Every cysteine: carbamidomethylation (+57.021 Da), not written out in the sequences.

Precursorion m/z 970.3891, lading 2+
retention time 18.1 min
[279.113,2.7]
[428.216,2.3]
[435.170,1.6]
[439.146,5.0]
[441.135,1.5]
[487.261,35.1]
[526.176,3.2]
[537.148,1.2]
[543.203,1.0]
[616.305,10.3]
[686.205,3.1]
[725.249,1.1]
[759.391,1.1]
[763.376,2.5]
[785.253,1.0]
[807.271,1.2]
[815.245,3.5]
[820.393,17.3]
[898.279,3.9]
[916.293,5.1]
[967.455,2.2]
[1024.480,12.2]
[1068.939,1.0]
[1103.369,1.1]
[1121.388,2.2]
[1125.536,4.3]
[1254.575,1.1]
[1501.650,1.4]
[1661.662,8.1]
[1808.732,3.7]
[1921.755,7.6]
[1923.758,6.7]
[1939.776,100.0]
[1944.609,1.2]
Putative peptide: MFCSCETGFGFEPNTR, 0.99
Modified residues: only the fixed ones; Calculated mass: 1938.7699 Da; Matched intensity: 88%; Bonds covered: 12 of 15; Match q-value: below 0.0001; Neutral mass: 1938.764 Da; Residues the ladder does not order: P13-R16
Assigned peaks:
[279.113,2.7] b2
[428.216,2.3] unknown
[435.170,1.6] unknown
[439.146,5.0] b3
[441.135,1.5] unknown
[487.261,35.1] y4
[526.176,3.2] b4
[537.148,1.2] unknown
[543.203,1.0] unknown
[616.305,10.3] y5
[686.205,3.1] b5
[725.249,1.1] unknown
[759.391,1.1] unknown
[763.376,2.5] y6
[785.253,1.0] unknown
[807.271,1.2] unknown
[815.245,3.5] b6
[820.393,17.3] y7
[898.279,3.9] b7-H2O
[916.293,5.1] b7
[967.455,2.2] y8
[1024.480,12.2] y9
[1068.939,1.0] unknown
[1103.369,1.1] unknown
[1121.388,2.2] unknown
[1125.536,4.3] y10
[1254.575,1.1] y11
[1501.650,1.4] y13
[1661.662,8.1] y14
[1808.732,3.7] y15
[1921.755,7.6] unknown
[1923.758,6.7] unknown
[1939.776,100.0] precursor
[1944.609,1.2] unknown

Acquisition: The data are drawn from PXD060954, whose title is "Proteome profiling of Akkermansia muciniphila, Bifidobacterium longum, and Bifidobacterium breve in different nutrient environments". The biological material was derived from Akkermansia muciniphila ATCC BAA-835. Sample details: strain: ATCC BAA-835; treatment: monoculture; medium: BHI base medium; material: cell pellet; time: 24 h. Proteolytic enzyme: trypsin. Instrument: timsTOF Pro.